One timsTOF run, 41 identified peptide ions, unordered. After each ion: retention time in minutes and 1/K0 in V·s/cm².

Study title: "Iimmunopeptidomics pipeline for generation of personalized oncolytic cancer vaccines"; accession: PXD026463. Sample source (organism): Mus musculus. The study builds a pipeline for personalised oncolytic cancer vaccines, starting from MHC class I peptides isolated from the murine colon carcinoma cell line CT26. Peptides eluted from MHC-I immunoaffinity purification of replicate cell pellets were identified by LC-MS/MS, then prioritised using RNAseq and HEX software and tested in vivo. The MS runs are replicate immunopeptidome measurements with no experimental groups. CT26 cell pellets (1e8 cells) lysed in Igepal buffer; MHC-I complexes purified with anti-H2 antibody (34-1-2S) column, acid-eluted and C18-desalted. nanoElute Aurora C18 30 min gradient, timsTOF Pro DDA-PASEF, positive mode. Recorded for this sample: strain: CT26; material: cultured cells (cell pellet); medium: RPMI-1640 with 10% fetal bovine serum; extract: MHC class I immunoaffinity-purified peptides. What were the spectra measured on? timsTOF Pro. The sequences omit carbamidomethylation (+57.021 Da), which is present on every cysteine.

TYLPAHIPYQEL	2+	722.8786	23.3	1.031
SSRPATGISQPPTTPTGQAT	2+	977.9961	13.8	1.154
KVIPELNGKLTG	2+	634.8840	16.2	0.972
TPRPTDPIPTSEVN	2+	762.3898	16.2	1.040
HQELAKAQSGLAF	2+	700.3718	15.5	1.011
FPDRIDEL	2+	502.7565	21.0	0.832
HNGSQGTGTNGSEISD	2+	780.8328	8.6	1.008
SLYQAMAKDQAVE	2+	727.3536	16.7	1.012
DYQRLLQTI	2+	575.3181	24.0	0.913
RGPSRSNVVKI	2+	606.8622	3.7	0.939
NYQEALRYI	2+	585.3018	20.8	0.912
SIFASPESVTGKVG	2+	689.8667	19.7	0.986
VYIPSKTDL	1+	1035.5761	17.1	1.180
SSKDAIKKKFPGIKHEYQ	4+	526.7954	10.0	0.855
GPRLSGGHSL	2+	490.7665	10.4	0.847
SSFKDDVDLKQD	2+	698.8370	13.7	1.001
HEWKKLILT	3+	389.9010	17.2	0.735
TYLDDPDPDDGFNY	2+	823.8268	24.9	1.048
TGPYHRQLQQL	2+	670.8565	11.6	0.985
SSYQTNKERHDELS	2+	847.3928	10.1	1.093
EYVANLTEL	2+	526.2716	24.7	0.864
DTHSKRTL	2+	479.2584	14.2	0.838
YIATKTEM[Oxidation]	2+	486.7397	8.2	0.832
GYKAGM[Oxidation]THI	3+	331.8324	2.0	0.712
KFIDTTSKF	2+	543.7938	14.4	0.891
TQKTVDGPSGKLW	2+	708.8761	14.5	1.026
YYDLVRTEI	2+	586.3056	21.0	0.940
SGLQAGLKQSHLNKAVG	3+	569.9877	11.9	0.855
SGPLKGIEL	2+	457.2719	19.9	0.819
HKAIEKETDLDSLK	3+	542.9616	10.7	0.862
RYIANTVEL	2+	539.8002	17.7	0.880
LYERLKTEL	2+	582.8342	15.3	0.981
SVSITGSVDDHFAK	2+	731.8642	15.7	1.069
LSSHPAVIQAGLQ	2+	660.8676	16.5	0.982
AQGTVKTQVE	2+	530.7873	8.2	0.856
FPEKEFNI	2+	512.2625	19.7	0.846
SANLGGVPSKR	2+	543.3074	9.1	0.909
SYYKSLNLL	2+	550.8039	21.4	0.923
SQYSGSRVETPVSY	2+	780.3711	15.4	1.021
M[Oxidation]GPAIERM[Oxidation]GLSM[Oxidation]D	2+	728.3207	13.5	1.004
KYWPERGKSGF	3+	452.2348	11.6	0.818